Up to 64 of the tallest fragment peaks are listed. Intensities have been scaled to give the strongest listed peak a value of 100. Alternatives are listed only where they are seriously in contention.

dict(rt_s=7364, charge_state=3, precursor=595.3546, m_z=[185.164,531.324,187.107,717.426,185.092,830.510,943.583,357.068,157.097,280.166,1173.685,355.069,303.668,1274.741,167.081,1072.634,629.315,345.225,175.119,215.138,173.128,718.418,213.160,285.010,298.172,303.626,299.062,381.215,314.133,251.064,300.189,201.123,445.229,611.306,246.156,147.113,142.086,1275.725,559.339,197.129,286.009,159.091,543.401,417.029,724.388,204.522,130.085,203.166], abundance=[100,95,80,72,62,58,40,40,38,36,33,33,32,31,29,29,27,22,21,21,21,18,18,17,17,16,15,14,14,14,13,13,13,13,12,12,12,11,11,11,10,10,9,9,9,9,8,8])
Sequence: VLPSITTEILK(cm)SVVAR [likely]
Precursor neutral mass: 1783.042 Da
Assigned peaks: y1+ +R = 175.119, y2+ +A = 246.156, y3+ +V = 345.225, y5+ +SV = 531.324, y6+ +K(cm) = 717.426, y7+ +L = 830.510, y9+ +EI = 1072.634, y10+ +T = 1173.685, y11+ +T = 1274.741, b2+ +VL = 213.160, a2+ = 185.164, PS-CO internal = 157.097, PS-H2O internal = 167.081, SI-CO internal = 173.128, PS internal = 185.092, SV internal = 187.107, IT-H2O internal = 197.129, SI internal = 201.123, IT internal = 215.138, LK(cm) internal = 300.189, ITTE internal = 445.229, PSITTE internal = 629.315

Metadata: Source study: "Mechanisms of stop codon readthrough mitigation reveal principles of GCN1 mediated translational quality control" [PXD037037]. The study's record names Caenorhabditis elegans and Homo sapiens. Digestion was done with trypsin. The mass spectrometer used was Q Exactive HF, with HCD as the fragmentation method.